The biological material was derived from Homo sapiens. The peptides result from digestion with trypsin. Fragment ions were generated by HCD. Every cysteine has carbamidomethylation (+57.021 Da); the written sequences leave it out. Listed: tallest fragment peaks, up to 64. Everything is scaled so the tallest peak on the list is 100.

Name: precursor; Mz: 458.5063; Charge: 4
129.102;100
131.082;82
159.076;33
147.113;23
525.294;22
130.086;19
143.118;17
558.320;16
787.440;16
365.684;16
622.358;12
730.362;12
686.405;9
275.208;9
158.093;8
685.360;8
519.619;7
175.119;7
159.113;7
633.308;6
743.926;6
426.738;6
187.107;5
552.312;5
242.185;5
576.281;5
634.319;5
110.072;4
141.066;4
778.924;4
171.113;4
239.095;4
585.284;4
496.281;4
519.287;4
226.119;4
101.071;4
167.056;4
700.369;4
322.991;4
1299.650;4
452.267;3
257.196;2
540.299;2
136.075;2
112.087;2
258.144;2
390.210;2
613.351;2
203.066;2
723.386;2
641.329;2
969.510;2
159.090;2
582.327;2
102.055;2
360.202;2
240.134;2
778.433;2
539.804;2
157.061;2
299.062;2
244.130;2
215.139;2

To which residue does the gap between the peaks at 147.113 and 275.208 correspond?
Subtraction gives 128.095, which matches the residue mass of lysine (K) (128.095).

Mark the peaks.
147.113 = y1, 275.208 = y2, 558.320 = y9^2+, 622.358 = y10^2+, 686.405 = y11^2+, 743.926 = y12^2+, 496.281 = y12^3+, 787.440 = y13^2+, 525.294 = y13^3+, 159.076 = b2, 258.144 = b3, 129.102 = y1-H2O, 130.086 = y1-NH3, 257.196 = y2-H2O, 613.351 = y10-H2O^2+, 778.433 = y13-H2O^2+, 778.924 = y13-NH3^2+, 141.066 = b2-H2O, 240.134 = b3-H2O, 131.082 = a2, 143.118 = int AV-CO, 159.113 = int VS-CO, 171.113 = int AV, 187.107 = int VS, 203.066 = int SD, 215.139 = int TL, 242.185 = int LK, 244.130 = int DK, 101.071 = imm(Q), 112.087 = imm(R-NH3)

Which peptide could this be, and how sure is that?
SAVSDKQDRLNQTLKK [0.99]

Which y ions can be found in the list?
y1, y2, y9, y10, y11, y12 and y13.

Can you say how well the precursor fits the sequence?
The error is +0.1 ppm, given a calculated m/z of 458.5063.